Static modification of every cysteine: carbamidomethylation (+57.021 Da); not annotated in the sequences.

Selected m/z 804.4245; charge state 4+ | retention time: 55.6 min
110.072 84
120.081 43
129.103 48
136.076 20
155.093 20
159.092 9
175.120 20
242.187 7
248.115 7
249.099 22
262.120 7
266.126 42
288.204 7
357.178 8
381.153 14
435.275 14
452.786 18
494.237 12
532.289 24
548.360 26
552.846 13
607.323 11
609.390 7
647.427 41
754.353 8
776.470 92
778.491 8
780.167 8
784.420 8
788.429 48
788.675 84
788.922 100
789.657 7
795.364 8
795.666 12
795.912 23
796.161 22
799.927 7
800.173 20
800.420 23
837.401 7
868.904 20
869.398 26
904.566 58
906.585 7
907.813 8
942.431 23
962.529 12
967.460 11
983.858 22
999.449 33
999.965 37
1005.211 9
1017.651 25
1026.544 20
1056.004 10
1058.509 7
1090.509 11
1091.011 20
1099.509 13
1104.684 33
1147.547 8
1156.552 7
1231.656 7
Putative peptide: HQDILM[Oxidation]WNYRDTFFNLSLKEVLFLR - 0.90
Modifications: oxidation on M6
Calculated monoisotopic mass: 3213.6434 Da
Precursor mass error: +7.9 ppm
Intensity explained: 62%
Backbone bonds with an ion: 19 of 24
Protein: N-acetyllactosaminide beta-1,3-N-acetylglucosaminyltransferase 2 (B3GNT2, Q9NY97)
Location: 205-229
Taxon: Homo sapiens
Observed mass: 3213.669 Da
Identified fragments:
mz,ion
110.072,imm H
120.081,imm F
136.076,imm Y
159.092,imm W
175.120,y1+
242.187,internal-LK
248.115,b2-H2O+
249.099,b2-NH3+
262.120,internal-FN
266.126,b2+
288.204,y2+
357.178,internal-QDI
381.153,b3+
435.275,y3+
452.786,y7++
494.237,b4+
548.360,y4+
552.846,y9++
607.323,b5+
609.390,y10++
647.427,y5+
754.353,b6+
776.470,y6+
795.364,b12++
799.927,precursor-H2O++++
800.173,precursor-NH3++++
800.420,precursor-NH3++++ M+1
868.904,b13++
904.566,y7+
907.813,y21+++
942.431,b14++
983.858,y23+++
999.449,b15++
1017.651,y8+
1026.544,y24+++
1056.004,b16++
1090.509,b17-H2O++
1091.011,b17-NH3++
1099.509,b17++
1104.684,y9+
1147.547,b18-NH3++

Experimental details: organism=Homo sapiens. Protease: trypsin. Tandem mass spectra were obtained by HCD.